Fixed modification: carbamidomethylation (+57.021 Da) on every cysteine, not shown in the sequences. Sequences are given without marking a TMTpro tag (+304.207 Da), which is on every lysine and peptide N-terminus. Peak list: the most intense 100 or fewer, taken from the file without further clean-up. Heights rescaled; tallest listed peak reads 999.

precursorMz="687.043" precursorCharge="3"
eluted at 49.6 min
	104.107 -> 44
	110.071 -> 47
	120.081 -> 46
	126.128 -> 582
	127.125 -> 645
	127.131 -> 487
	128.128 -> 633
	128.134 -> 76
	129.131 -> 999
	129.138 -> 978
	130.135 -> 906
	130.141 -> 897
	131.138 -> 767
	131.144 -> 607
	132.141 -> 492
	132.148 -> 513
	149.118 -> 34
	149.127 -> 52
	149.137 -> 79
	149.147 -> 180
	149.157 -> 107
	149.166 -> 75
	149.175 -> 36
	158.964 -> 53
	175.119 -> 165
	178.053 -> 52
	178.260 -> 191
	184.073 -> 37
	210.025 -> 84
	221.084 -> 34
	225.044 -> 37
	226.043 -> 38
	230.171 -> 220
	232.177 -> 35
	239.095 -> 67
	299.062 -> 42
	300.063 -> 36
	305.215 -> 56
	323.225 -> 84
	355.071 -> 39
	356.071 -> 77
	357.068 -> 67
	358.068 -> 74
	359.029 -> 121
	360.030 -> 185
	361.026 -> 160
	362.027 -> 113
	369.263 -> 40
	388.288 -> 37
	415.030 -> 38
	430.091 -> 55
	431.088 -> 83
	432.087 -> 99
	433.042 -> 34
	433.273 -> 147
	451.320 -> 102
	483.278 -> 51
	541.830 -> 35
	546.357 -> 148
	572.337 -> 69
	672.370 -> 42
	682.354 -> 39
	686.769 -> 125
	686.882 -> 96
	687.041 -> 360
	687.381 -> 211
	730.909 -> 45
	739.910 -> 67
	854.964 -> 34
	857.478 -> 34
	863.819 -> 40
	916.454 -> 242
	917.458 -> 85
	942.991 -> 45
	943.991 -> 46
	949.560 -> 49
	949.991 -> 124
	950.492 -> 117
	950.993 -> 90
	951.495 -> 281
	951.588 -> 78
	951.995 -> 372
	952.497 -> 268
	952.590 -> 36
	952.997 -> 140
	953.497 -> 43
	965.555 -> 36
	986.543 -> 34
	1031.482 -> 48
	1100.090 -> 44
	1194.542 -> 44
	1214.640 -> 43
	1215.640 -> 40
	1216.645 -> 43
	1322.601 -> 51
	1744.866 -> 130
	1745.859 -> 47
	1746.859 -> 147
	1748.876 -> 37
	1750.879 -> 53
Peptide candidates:
1. KQYDSFTFTASR	99%
PTMs: only the fixed ones
Chemical formula: C81[13C]14H145N19[15N]4O27
Calculated monoisotopic mass: 2058.1031 Da
Matched intensity: 63%
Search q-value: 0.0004
From protein: Transmembrane emp24 domain-containing protein 7 (Tmed7, D3YZZ5)
Location: 91-102
Species: Mus musculus
Precursor neutral mass: 2058.107 Da
Order taken from the database: S5-F6, F8-S11
Fragment annotation: 120.081: imm. F | 126.128: reporter | 127.125: reporter | 127.131: reporter | 128.128: reporter | 128.134: reporter | 129.131: reporter | 129.138: reporter | 130.135: reporter | 130.141: reporter | 131.138: reporter | 131.144: reporter | 132.141: reporter | 132.148: reporter | 175.119: y1 | 305.215: tag ion | 369.263: b1^2 | 572.337: b4^2 | 682.354: y6 | 687.041: precursor^3 | 687.381: precursor^3 iso1 | 730.909: b7-H2O^2 | 739.910: b7^2 | 854.964: b9-H2O^2 | 916.454: y8 | 917.458: y8 iso1 | 1031.482: y9 | 1194.542: y10 | 1322.601: y11

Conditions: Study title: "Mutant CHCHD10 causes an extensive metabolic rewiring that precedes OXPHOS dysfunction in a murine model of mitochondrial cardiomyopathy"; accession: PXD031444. The sample material stems from Mus musculus. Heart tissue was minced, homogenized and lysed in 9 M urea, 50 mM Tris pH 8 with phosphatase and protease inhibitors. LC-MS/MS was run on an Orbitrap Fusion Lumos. Sample conditions: material: heart. Proteins were cut into peptides with trypsin. The instrument in this experiment was Orbitrap Fusion Lumos; ions were fragmented by HCD.